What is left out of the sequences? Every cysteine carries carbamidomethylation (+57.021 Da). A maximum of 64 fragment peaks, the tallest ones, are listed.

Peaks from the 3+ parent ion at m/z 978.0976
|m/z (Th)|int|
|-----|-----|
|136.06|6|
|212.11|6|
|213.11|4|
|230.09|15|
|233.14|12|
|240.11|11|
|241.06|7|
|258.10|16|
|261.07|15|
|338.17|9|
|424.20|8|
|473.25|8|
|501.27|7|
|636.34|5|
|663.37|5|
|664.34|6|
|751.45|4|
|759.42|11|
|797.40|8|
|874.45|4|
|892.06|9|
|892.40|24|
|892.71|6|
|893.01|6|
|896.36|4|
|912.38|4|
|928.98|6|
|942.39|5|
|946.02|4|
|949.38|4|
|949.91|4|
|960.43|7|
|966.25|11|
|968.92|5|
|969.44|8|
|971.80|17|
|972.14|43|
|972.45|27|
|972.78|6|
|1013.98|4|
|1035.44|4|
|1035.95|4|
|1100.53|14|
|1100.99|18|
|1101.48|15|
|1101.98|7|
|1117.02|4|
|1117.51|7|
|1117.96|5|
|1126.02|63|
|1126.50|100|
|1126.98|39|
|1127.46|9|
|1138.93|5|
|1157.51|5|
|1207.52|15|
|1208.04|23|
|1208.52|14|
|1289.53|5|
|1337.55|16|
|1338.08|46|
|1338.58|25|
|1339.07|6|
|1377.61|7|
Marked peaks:
ion	m/z
y6	759.42
y9 +NQR	1157.51
y11 +GY	1377.61
y15(2+)	949.38
y16(2+) +Q[+0.9840]	1013.98
y18(2+) +PQ	1126.50
y19(2+) +Y	1208.04
y20(2+) +Y	1289.53
y21(2+) +P	1338.08
y21(3+)	892.40
b2 +QE	258.10
b8	1035.44
b2-H2O	240.11
b3-NH3	338.17
b4-NH3	501.27
b5-H2O	663.37
b5-NH3	664.34
a2	230.09
parent-H2O(3+)	972.14
imm. Y	136.06
Shortlist:
#1 QEPYYPQQ[+0.9840]YGHYGYNQRPPYGYY [50%]
#2 QEPYYPQQYGHYGYNQRPPYGYY as its M+1 isotope [25%]
#3 QEPYYPQ[+0.9840]QYGHYGYNQRPPYGYY [10%]

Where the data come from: Organism: Homo sapiens. The digest was prepared with trypsin. Instrument: Orbitrap Fusion Lumos; fragmentation: HCD. Fragment tolerance: 0.5 m/z.